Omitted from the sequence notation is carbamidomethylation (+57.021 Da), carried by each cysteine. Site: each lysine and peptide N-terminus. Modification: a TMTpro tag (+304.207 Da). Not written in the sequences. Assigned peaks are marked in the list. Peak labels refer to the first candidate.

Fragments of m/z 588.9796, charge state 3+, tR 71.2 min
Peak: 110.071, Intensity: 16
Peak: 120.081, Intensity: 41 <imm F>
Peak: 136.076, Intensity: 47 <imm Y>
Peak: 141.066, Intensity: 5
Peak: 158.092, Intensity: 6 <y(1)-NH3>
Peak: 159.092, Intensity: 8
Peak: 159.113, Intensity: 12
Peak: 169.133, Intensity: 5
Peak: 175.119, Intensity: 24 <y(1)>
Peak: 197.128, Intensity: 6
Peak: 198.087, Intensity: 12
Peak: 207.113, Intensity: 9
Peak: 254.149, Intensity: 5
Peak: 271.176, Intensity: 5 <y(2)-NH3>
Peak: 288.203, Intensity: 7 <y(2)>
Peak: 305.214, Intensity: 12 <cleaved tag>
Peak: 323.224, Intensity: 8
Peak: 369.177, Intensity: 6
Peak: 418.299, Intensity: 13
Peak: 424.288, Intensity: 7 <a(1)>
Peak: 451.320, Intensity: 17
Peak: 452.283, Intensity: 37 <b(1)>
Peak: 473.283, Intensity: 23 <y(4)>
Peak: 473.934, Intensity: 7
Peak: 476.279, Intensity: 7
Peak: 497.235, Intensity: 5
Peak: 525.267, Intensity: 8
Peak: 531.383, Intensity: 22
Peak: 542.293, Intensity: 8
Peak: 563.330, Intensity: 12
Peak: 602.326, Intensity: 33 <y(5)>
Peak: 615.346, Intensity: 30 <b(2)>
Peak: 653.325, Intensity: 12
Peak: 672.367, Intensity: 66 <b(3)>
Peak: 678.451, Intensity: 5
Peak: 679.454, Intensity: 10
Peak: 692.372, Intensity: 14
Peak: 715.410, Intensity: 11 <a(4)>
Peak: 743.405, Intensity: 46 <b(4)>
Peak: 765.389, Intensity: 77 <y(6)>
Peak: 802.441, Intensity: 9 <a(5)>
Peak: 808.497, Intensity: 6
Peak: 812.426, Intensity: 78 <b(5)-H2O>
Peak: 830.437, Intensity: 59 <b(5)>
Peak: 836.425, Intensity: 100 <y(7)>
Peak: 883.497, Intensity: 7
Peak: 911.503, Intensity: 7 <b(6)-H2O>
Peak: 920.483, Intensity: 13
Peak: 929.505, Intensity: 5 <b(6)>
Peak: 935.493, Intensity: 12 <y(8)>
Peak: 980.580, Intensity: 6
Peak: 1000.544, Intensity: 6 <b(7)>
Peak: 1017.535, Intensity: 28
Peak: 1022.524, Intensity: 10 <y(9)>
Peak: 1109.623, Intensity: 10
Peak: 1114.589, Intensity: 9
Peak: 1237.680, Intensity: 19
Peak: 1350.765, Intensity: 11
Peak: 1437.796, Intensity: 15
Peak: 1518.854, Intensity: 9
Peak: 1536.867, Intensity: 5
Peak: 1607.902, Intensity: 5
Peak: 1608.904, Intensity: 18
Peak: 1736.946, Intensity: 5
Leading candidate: FYGASVAYENALR
Certainty: very high
Modified residues: only the fixed ones | Molecular formula: C75[13C]7H122N18[15N]2O23 | Calculated mass: 1763.9167 Da | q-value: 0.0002 | Protein match: Voltage-dependent P/Q-type calcium channel subunit alpha-1A (Cacna1a, P54282) | Position in protein: 1538-1550 | Protein's organism: Rattus norvegicus | Observed mass: 1763.917 Da | Order not fixed by the main ion series: N10-A11

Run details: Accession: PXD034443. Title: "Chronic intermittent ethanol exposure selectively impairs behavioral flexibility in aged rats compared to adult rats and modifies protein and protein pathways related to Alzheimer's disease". The sample was sourced from Rattus norvegicus. Sample details: material: hippocampus; time: aged (70 weeks old at start); tmt mix: ethanol gavage and water gavage rats; fraction: 8. Protease: trypsin. MS instrument: Q Exactive HF.